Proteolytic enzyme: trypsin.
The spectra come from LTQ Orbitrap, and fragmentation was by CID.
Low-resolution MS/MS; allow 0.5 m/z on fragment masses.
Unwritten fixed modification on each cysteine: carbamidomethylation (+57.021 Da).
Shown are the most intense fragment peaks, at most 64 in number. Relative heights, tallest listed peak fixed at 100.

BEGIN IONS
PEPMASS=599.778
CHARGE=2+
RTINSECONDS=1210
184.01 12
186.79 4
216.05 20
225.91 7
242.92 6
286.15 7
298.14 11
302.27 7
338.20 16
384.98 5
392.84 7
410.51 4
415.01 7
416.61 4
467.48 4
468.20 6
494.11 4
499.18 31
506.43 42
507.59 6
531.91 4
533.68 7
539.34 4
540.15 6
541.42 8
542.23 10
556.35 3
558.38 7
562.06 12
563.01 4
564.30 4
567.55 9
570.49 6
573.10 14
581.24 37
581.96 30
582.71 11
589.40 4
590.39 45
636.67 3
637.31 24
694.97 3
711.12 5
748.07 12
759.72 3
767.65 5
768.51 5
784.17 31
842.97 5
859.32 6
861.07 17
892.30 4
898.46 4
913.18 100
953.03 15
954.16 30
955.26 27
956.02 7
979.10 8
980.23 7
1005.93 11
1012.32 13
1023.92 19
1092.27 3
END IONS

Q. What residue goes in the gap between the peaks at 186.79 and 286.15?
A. Spacing 99.36 -> valine (V), residue mass 99.07.

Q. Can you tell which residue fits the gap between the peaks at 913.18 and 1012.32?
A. It works out to 99.14, which fits valine (V) (residue mass 99.07).

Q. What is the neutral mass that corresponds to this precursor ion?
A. That works out to 1197.541 Da: (m/z − 1.00728) × 2.

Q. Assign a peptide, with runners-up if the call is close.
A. DAVEM(ox)GELYR (prob. 99%)

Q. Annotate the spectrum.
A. 913.18 = y7; 590.39 = prec-H2O++; 506.43 = y8++; 784.17 = y6; 637.31 = y5; 861.07 = b8; 338.20 = y2; 1012.32 = y8; 748.07 = b7; 562.06 = b5; 542.23 = y9++; 286.15 = b3; 415.01 = b4; 186.79 = b2; 563.01 = b5 isotope

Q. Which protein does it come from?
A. Protein translocase subunit SecA (secA, A0A2T5IMH3), residues 137 to 146.

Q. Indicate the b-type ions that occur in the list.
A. b2, b3, b4, b5, b7 and b8.

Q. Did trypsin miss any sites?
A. The peptide contains none.